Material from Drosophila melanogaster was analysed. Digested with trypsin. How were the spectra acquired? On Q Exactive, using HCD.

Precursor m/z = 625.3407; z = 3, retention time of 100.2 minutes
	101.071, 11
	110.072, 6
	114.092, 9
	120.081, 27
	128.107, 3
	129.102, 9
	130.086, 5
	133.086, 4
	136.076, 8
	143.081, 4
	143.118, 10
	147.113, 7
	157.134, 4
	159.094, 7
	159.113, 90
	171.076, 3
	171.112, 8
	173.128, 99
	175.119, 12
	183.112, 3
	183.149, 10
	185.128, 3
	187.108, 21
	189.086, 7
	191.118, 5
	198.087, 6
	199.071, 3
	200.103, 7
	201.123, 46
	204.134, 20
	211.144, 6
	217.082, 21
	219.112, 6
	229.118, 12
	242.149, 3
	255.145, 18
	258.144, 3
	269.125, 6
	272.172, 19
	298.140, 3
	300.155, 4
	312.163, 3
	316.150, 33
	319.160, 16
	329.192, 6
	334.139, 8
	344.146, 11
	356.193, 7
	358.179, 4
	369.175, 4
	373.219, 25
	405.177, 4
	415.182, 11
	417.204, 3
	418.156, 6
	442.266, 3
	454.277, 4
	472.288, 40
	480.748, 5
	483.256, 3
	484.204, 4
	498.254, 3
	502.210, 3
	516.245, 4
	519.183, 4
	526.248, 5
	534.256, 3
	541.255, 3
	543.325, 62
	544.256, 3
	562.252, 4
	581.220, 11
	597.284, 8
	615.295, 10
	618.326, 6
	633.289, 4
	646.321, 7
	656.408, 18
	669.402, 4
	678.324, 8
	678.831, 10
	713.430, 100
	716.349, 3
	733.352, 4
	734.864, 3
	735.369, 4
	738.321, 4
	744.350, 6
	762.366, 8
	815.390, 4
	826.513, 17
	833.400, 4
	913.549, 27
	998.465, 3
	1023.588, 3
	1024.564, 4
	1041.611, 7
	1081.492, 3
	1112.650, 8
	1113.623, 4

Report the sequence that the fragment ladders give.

The precursor sits at m/z 625.3407 with charge 3+, so the neutral mass is 1873.000 Da.

y ions: C-terminus first, starting mass water plus a proton (19.018):
y1 175.119: +156.101 = R
y2 272.172: +97.053 = P
y3 373.219: +101.047 = T
y4 472.288: +99.069 = V
y5 543.325: +71.037 = A
y6 656.408: +113.083 = L/I
y7 713.430: +57.022 = G
y8 826.513: +113.083 = L/I
y9 913.549: +87.036 = S
y10 1041.611: +128.062 = Q
y11 1112.650: +71.039 = A
Intact peptide (MH+) less the final y ion: 761.36 = a stretch of undetermined residues

We read the b series from the N-terminus, starting from a proton (1.007):
b2 201.123: +200.116 = a gap (could be L/I + S, or T + V, in either order)
b3 316.150: +115.027 = D
b5 544.256: +228.106 = a gap (could be D + L/I, or E + V, or M + P, in either order)
b6 615.295: +71.039 = A
b7 762.366: +147.071 = F
b8 833.400: +71.034 = A

Sequence with mass gaps: <200.116>D<228.106>AFAQSLGLAVTPR. Any L could be I.

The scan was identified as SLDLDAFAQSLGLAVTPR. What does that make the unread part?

Gap 200.116 -> SL (200.116)
Gap 228.106 -> LD (228.111)
Whole peptide: calculated 1872.995 Da, measured 1873.000.

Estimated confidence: 99%
Marked peaks:
mz,ion
713.430,y7
173.128,a2
543.325,y5
201.123,b2
472.288,y4
316.150,b3
120.081,imm(F)
913.549,y9
373.219,y3
272.172,y2
656.408,y6
255.145,y2-NH3
826.513,y8
229.118,internal-LD
175.119,y1
101.071,imm(Q)
344.146,internal-DLD
415.182,internal-DLDA
143.118,internal-LG-CO
615.295,b6
597.284,b6-H2O
334.139,internal-DAF
171.112,internal-LG
762.366,b7
1112.650,y11
1041.611,y10
356.193,y3-NH3
200.103,internal-AQ
219.112,internal-AF
744.350,b7-H2O
526.248,b5-H2O
191.118,internal-AF-CO
405.177,internal-DAFA
300.155,internal-LDA
815.390,b8-H2O
833.400,b8
157.134,internal-LA-CO
454.277,y4-H2O
258.144,internal-SLG
242.149,internal-GLA
183.112,b2-H2O
544.256,b5
298.140,b3-H2O
1023.588,y10-H2O
185.128,internal-LA